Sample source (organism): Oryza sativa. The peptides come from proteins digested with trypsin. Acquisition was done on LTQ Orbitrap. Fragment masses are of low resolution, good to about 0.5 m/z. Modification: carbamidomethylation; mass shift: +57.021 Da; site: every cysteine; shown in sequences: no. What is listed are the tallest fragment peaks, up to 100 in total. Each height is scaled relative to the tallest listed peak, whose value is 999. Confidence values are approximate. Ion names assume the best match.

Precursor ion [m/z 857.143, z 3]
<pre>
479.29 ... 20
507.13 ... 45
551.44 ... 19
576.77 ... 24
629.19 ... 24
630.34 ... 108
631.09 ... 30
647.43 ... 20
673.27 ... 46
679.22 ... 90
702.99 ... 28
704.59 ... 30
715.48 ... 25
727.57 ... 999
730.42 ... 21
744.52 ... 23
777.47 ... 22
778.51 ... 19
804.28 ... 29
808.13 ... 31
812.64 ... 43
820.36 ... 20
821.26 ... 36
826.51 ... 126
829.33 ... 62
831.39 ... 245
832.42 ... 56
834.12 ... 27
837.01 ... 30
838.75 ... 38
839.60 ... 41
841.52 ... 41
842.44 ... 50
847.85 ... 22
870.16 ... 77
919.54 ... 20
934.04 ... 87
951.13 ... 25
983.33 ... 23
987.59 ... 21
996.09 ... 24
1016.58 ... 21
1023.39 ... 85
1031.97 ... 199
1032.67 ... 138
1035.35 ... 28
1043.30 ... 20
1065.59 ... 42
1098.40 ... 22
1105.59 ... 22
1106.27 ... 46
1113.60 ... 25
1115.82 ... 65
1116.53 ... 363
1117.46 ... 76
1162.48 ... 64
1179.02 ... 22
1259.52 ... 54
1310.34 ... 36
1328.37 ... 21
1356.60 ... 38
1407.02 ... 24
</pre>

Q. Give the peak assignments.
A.
mz,ion
507.13,b4
630.34,y12²⁺
679.22,y13²⁺
727.57,y14²⁺
826.51,y16²⁺
831.39,b7
832.42,b7 isotope
934.04,y18²⁺
1023.39,y20-H2O²⁺ or y20-NH3²⁺
1031.97,y20²⁺
1065.59,y10
1105.59,y21²⁺
1116.53,b10
1117.46,b10 isotope
1162.48,y11
1259.52,y12
1356.60,y13

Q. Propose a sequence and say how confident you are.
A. VFLFPVQSPTPPPPPQPSGLLEPK
P(correct): 99%

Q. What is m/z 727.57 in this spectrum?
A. That peak, m/z 727.57, is y14²⁺: the last 14 residues (PPPPPQPSGLLEPK), charge 2+.

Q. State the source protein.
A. PB1 domain-containing protein (OsJ_08808, A3ACI4), residues 152 to 175; it is shared, with other genes numbering 1.

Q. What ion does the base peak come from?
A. What appears at m/z 727.57 is y14²⁺, namely the last 14 residues (PPPPPQPSGLLEPK), charge 2+.

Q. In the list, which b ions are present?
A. b4, b7 and b10.